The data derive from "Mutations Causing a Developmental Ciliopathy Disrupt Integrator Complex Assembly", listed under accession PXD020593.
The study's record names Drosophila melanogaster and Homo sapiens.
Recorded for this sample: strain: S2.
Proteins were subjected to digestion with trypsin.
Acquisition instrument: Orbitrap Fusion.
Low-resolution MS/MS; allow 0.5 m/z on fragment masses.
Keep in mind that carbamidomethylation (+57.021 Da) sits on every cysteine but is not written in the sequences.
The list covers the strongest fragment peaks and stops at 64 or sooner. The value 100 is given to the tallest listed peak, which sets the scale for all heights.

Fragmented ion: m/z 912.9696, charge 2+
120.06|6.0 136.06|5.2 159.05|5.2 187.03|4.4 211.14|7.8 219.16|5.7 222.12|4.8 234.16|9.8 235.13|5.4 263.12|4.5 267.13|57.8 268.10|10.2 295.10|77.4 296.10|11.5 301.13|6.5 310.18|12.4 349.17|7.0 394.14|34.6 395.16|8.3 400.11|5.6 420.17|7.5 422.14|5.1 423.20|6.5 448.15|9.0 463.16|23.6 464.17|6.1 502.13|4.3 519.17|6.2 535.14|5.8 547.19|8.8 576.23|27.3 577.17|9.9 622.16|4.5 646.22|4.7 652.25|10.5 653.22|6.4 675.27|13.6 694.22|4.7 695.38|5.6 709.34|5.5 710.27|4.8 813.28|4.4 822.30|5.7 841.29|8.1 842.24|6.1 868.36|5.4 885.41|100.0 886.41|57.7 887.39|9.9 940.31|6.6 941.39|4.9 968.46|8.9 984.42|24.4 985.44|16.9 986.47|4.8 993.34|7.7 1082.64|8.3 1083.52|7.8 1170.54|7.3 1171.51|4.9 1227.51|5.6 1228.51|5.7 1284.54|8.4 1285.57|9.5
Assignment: MYVFGGWVPLVINDSK (99%)
Chemical formula: C87H129N19O22S
Calculated mass: 1823.9280 Da
Precursor mass error: -1.9 ppm
Matched intensity: 68%
Cleavages seen: 12 of 15
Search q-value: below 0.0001
From protein: Host cell factor (Hcf, Q9V4C8)
Position in protein: 309-324
Neutral mass: 1823.925 Da
Residues the ladder does not order: M1-Y2, P9-L10, S15-K16
Ions assigned: 120.06 imm. F, 136.06 imm. Y, 159.05 imm. W, 234.16 y2, 267.13 a2, 295.10 b2, 349.17 y3, 394.14 b3, 395.16 b3+i, 463.16 y4, 464.17 y4+i, 576.23 y5, 577.17 y5+i, 675.27 y6, 813.28 a7, 841.29 b7, 868.36 y8-NH3, 885.41 y8, 886.41 y8+i, 940.31 b8, 941.39 b8+i, 984.42 y9, 985.44 y9+i, 1170.54 y10, 1171.51 y10+i, 1227.51 y11, 1284.54 y12